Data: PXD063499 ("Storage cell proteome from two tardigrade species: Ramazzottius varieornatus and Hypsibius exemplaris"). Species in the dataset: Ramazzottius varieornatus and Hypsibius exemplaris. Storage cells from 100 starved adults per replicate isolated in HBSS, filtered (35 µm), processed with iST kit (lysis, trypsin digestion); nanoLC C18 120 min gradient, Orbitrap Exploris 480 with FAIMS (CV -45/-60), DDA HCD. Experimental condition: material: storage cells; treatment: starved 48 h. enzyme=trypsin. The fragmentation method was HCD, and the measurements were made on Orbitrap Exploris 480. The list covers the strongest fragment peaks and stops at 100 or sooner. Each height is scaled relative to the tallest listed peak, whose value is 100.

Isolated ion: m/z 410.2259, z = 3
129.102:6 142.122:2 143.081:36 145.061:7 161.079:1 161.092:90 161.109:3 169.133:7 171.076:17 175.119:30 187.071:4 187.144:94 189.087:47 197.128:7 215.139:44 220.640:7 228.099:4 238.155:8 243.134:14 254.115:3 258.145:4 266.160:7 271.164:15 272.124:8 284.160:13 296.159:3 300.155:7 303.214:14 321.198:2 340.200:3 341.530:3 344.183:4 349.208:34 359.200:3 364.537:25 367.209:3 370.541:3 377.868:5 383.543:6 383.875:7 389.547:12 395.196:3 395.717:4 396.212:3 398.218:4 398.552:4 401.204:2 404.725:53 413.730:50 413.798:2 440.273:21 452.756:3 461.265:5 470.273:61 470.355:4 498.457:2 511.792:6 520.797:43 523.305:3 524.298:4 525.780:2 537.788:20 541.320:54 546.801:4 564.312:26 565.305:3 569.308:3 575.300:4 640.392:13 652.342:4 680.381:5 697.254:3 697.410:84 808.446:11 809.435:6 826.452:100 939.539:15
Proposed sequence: TSTLEGVTHKR, 99%
Mods: none | Elemental formula: C51H89N17O18 | Intensity explained: 81% | Bond coverage: 10 of 10 | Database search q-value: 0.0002 | Source protein: SAHS8 (RvY_02430-1, A0A1D1UJQ1) | Position in protein: 157-167
Fragment matches:
- 161.092: a2
- 171.076: b2-H2O
- 175.119: y1
- 187.071: int EG
- 187.144: int TL-CO
- 189.087: b2
- 197.128: int TL-H2O
- 215.139: int TL
- 220.640: y3++
- 243.134: int LE
- 258.145: int GVT
- 266.160: int HK
- 271.164: y4++
- 272.124: b3-H2O
- 300.155: int LEG
- 303.214: y2
- 340.200: y6-H2O++
- 344.183: int TLE
- 349.208: y6++
- 367.209: int THK
- 401.204: int TLEG
- 404.725: y7-H2O++
- 413.730: y7++
- 440.273: y3
- 461.265: y8-H2O++
- 470.273: y8++
- 511.792: y9-H2O++
- 520.797: y9++
- 523.305: y4-H2O
- 524.298: y4-NH3
- 541.320: y4
- 564.312: y10++
- 640.392: y5
- 680.381: y6-NH3
- 697.410: y6
- 808.446: y7-H2O
- 826.452: y7
- 939.539: y8